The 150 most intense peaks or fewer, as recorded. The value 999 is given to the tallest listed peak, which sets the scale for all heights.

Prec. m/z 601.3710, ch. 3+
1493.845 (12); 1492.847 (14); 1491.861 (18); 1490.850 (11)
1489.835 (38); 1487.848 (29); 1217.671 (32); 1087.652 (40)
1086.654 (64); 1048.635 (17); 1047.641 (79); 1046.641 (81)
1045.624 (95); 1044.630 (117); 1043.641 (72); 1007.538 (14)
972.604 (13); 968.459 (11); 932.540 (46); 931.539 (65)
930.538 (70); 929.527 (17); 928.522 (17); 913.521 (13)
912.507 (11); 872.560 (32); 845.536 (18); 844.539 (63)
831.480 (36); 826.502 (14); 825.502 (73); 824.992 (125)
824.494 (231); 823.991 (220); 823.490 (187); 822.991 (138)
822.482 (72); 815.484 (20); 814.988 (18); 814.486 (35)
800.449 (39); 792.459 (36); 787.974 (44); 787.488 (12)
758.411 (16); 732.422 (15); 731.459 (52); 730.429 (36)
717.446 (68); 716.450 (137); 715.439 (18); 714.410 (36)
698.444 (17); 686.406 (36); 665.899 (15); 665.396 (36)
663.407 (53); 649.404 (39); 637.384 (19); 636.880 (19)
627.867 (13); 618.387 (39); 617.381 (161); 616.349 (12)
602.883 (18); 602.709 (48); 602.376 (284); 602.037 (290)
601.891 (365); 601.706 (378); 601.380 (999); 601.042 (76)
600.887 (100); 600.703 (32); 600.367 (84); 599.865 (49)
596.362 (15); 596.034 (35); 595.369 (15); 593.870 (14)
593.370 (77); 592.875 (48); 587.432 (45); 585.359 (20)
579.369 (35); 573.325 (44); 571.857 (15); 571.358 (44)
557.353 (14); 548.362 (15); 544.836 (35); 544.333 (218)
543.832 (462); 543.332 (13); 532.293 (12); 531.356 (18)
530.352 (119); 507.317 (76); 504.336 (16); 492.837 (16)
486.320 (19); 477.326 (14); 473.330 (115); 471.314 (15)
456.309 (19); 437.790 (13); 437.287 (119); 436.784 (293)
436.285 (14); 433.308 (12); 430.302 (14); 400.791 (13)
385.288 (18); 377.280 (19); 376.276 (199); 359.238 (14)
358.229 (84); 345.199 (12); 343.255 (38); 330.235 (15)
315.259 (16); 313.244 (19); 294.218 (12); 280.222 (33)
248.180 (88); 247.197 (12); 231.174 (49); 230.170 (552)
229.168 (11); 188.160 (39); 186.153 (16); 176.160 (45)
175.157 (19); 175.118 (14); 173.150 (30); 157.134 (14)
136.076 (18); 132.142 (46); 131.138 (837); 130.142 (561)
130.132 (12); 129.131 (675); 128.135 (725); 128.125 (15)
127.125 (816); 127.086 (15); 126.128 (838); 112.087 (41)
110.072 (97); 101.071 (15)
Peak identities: y1 (376.276) | y2 (473.330) | y3 (530.352) | y4 (617.381) | y5 (716.450) | y6 (831.480) | y7 (930.538) | y10 2+ (730.429) | b1 (343.255) | b4 (872.560) | b4 2+ (436.784) | b5 2+ (486.320) | b6 (1086.654) | b6 2+ (543.832) | b7 2+ (593.370) | b8 2+ (636.880) | b9 2+ (665.396) | y5-H2O (698.444) | y7-NH3 (913.521) | b8-H2O 2+ (627.867) | a1 (315.259) | p-H2O 3+ (595.369) | cleaved tag (230.170) | reporter ion (126.128) | reporter ion (127.125) | reporter ion (128.125) | reporter ion (128.135) | reporter ion (129.131) | reporter ion (130.132) | reporter ion (130.142) | reporter ion (131.138) | reporter ion isotope (132.142) | cleaved tag isotope (231.174) | y1 isotope (377.280) | b4 2+ isotope (437.287) | b4 2+ 2nd isotope (437.790) | y3 isotope (531.356) | b6 2+ isotope (544.333) | b6 2+ 2nd isotope (544.836) | b7 2+ isotope (593.870) | y4 isotope (618.387) | b8 2+ isotope (637.384) | b9 2+ isotope (665.899) | y7 isotope (931.539) | y7 2nd isotope (932.540) | b6 isotope (1087.652)
Sequence: [+229.1629]-LK[+229.1629]GDVDVSGPK[+229.1629]
Confidence: confident, 99%
Precursor error: -0.3 ppm
Backbone bonds with an ion: 8 of 10
Neutral mass: 1801.091 Da
Residues the ladder does not order: K2-D4

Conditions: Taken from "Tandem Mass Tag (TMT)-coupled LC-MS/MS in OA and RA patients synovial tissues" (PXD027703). The sample originates from Homo sapiens. Recorded for this sample: run type: fraction series; material: synovial tissue; mixed groups: rheumatoid arthritis pools and osteoarthritis pools; extract: high pH reversed-phase peptide fraction. Digestion protease: trypsin. The instrument was Q Exactive, and the fragmentation method was HCD.